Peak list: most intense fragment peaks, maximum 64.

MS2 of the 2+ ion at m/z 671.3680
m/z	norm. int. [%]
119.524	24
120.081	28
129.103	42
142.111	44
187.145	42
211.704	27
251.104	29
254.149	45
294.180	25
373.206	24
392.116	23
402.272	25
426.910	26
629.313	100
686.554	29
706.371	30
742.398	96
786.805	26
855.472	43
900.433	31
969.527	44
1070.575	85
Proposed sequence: GTITNLLGFMFK
Confidence: very high, 99%
Mods: none
Elemental formula: C63H100N14O16S
Calculated monoisotopic mass: 1340.7162 Da
Precursor mass error: +3.9 ppm
Intensity explained: 60%
Backbone bonds with an ion: 6 of 11
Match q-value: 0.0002
Source protein: Putative outer membrane protein (Celly_1932, F0RD54)
Location: 491-502
Protein's organism: Cellulophaga lytica
Peak assignments:
Imm-F	120.08
y1-H2O	129.10
b3-H2O	254.15
y2	294.18
b4	373.21
y5	629.31
y6	742.40
y7	855.47
y8	969.53
y9	1070.58

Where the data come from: Species listed for the study: Cellulophaga lytica and Pseudosulfitobacter pseudonitzschiae. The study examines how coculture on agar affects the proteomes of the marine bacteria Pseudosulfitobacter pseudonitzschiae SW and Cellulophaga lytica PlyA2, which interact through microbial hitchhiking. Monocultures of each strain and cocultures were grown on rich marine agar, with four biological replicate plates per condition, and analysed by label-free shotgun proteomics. The digestion used trypsin. Acquisition: HCD on Orbitrap Exploris 480.